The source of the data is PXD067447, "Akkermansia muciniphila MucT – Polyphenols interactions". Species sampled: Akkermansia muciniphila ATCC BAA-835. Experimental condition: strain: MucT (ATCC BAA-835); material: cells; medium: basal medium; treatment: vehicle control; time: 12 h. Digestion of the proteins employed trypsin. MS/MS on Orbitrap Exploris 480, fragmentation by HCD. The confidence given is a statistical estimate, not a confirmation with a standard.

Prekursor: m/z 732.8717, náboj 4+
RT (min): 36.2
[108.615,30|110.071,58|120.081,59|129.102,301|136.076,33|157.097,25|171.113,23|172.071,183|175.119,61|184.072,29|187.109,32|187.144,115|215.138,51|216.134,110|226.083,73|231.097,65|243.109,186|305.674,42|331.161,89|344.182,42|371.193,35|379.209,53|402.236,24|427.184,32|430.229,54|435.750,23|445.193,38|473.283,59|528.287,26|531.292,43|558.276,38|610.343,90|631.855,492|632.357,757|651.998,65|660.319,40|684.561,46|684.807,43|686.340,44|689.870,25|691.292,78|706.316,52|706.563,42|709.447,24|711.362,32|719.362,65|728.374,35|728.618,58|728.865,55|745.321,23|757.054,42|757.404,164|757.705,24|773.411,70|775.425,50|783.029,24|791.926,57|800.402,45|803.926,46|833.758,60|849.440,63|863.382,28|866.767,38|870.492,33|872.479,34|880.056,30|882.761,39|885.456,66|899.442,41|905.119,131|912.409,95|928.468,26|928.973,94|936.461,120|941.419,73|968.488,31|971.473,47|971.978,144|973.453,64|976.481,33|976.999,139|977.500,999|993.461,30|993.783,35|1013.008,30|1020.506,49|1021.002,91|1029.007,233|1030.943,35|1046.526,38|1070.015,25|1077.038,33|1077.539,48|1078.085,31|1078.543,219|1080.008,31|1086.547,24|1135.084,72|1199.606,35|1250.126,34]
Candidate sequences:
1. SKDVTEIVNAC[+71.0371]DAGREGELIFHNLAR (prob. 90%)
PTMs: propionamide on C11 | Chemical formula: C124H202N38O42S | Monoisotopic mass: 2927.4560 Da | Mass error: +0.6 ppm | Matched intensity: 36% | Bonds covered: 17 of 25 | From protein: DNA topoisomerase (Amuc_0898, B2UQJ6) | Residues: 100-125 | Organism: Akkermansia muciniphila | Measured neutral mass: 2927.458 Da | Order not shown by the fragments: S1-K2, A13-E18, N23-A25
Peak assignments: y(1) (175.119), y(4) (473.283), y(5) (610.343), y(5)++ (305.674), y(6) (757.404), y(6)++ (379.209), y(7) (870.492), y(7)++ (435.750), y(14)++ (791.926), y(14)+++ (528.287), y(15)++ (849.440), y(16)++ (936.461), y(17)++ (971.978), y(18)++ (1029.007), y(18)+++ (686.340), y(19)++ (1078.543), y(19)+++ (719.362), y(20)++ (1135.084), y(20)+++ (757.054), y(21)++ (1199.606), y(22)++ (1250.126), y(22)+++ (833.758), y(23)+++ (866.767), y(24)+++ (905.119), b(2) (216.134), b(3) (331.161), b(4) (430.229), b(6) (660.319), b(7) (773.411), b(8) (872.479), b(18)++ (973.453), b(20)++ (1086.547), y(19)-NH3++ (1070.015), b(19)-H2O++ (1021.002), b(20)-H2O++ (1077.539), a(4) (402.236), parent-H2O++++ (728.374), parent-NH3++++ (728.618), internal TEI (344.182), internal DVTE (445.193), Imm-H (110.071), Imm-F (120.081), parent-NH3++++ 13C (728.865)